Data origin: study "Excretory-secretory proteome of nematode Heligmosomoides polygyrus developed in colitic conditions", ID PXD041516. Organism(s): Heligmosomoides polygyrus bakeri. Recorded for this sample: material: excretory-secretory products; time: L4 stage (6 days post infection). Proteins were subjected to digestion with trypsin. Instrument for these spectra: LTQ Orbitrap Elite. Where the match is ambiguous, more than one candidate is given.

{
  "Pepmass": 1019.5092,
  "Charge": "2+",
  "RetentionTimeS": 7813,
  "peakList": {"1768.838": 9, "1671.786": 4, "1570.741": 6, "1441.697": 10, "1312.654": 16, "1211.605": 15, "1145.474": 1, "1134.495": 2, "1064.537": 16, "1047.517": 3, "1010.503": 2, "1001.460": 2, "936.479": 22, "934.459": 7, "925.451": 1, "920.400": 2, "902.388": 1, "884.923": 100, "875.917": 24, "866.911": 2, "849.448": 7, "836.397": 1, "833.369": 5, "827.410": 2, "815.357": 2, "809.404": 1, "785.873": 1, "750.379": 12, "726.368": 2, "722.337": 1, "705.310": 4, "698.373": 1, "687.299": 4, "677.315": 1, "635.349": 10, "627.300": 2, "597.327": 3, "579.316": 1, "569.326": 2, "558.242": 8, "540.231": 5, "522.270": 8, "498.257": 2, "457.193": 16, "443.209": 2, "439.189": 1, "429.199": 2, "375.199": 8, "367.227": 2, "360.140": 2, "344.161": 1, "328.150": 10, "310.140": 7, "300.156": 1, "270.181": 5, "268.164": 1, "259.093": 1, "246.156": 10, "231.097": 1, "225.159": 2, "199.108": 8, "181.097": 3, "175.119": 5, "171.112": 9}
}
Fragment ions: y15²⁺ (884.92) | y15-H2O²⁺ (875.92) | y8 (936.48) | y9 (1064.54) | internal PTEE (457.19) | y11 (1312.65) | y10 (1211.61) | y6 (750.38) | y12 (1441.70) | y2 (246.16) | internal PTE (328.15) | y5 (635.35) | y15 (1768.84) | b2 (171.11) | internal PTEET (558.24) | y4 (522.27) | internal PT (199.11) | y3 (375.20) | y16²⁺ (934.46) | internal PTE-H2O (310.14) | y7 (849.45) | y13 (1570.74) | b3 (270.18) | y1 (175.12) | internal PTEETF (705.31) | y14 (1671.79) | internal PT-H2O (181.10) | y9-NH3 (1047.52) | b6 (597.33) | internal TEE (360.14) | b7 (726.37) | b8 (827.41) | prec-H2O²⁺ (1010.50) | a6 (569.33) | y14²⁺ (836.40) | y16-H2O²⁺ (925.45) | internal TE (231.10) | b8-H2O (809.40) | b6-H2O (579.32) | a7 (698.37) | y13²⁺ (785.87) | internal EE (259.09)
Proposed peptide: LGVPTEETFQSVDLFEAR (0.99)
Matched intensity: 90%
Neutral mass: 2037.004 Da
Residues whose order the peaks leave open: L1-G2